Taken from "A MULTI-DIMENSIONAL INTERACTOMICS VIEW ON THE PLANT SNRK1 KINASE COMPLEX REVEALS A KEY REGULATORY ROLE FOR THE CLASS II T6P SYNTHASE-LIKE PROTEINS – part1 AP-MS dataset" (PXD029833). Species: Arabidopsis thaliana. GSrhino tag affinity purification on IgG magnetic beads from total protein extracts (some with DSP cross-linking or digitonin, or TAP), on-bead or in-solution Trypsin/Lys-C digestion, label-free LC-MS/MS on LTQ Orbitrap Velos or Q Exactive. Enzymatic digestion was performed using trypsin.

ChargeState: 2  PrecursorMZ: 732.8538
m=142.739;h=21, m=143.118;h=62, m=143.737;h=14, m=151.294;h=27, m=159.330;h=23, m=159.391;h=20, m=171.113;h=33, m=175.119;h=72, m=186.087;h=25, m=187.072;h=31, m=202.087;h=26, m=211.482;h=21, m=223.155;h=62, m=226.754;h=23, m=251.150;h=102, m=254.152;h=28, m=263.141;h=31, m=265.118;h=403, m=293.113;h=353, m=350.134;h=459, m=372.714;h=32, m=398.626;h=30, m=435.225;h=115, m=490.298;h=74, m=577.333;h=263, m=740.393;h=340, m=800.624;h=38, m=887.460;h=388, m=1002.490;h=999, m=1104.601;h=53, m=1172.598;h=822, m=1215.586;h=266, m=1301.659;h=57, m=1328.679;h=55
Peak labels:
175.119,y1
490.298,y4
577.333,y5
740.393,y6
887.460,y7
1002.490,y8
1172.598,y10
293.113,b2
350.134,b3
435.225,y7-H2O 2+
265.118,a2
143.118,GI-CO internal
171.113,GI internal
187.072,EG internal
ID: YEGIDFYSTITR (0.99)
Formula: C67H97N15O22
Theoretical neutral mass: 1463.6933 Da
Mass error: -0.1 ppm
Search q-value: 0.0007
Measured neutral mass: 1463.693 Da
Specificity: one end was not made by the enzyme
Order taken from the database: Y1-E2, T9-T11